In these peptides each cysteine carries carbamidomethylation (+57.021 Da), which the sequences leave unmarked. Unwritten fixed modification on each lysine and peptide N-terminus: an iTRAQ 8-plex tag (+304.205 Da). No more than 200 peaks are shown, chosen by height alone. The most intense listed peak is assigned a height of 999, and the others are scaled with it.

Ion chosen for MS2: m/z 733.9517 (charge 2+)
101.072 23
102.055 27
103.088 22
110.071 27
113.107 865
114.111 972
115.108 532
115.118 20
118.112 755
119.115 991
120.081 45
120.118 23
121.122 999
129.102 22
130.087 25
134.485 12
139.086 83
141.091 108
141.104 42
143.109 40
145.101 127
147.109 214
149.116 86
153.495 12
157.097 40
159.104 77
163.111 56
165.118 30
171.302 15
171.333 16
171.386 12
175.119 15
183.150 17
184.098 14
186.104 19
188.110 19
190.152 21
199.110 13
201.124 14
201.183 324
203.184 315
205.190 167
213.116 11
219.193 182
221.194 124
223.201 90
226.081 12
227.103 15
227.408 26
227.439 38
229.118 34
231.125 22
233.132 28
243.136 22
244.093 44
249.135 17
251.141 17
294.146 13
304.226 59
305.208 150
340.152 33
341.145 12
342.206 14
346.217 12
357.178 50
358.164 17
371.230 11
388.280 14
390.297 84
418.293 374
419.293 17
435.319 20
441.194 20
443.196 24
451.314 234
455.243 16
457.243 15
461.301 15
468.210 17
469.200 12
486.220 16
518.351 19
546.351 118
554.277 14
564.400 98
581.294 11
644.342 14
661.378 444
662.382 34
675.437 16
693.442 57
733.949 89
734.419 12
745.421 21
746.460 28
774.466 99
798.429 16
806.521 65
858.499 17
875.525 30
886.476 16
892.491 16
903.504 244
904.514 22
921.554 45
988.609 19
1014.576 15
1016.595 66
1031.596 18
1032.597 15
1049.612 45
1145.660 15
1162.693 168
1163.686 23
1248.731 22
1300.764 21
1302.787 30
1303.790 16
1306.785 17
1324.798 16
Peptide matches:
  LQDLELK, probability 98%
Calculated monoisotopic mass: 1465.8966 Da | Intensity explained: 68% | Bonds covered: 6 of 6 | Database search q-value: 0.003 | Precursor neutral mass: 1465.889 Da
Assigned peaks:
- y1, 451.314
- y2, 564.400
- y3, 693.442
- y4, 806.521
- y5, 921.554
- y6, 1049.612
- b1, 418.293
- b2, 546.351
- b3, 661.378
- b4, 774.466
- b5, 903.504
- b6, 1016.595
- y3-H2O, 675.437
- y6-H2O, 1031.596
- b3-NH3, 644.342
- b5-NH3, 886.476
- a1, 390.297
- a2, 518.351
- prec²⁺, 733.949
- int QDL, 357.178
- int QDLE, 486.220
- immonium Q, 101.072
- immonium E, 102.055
- whole tag, 305.208
- reporter ion, 113.107
- reporter ion, 114.111
- reporter ion, 115.108
- reporter ion, 115.118
- reporter ion, 118.112
- reporter ion, 119.115
- reporter ion, 120.118
- reporter ion, 121.122
- b1+i, 419.293
- b3+i, 662.382
- b5+i, 904.514
- y6-H2O+i, 1032.597

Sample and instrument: The sample was taken from Capra hircus. Sample conditions: strain: Anhui white goat; material: ovary; itraq mix: prepubertal and pubertal ovaries. The proteins underwent trypsin digestion. What were the spectra measured on? Q Exactive HF.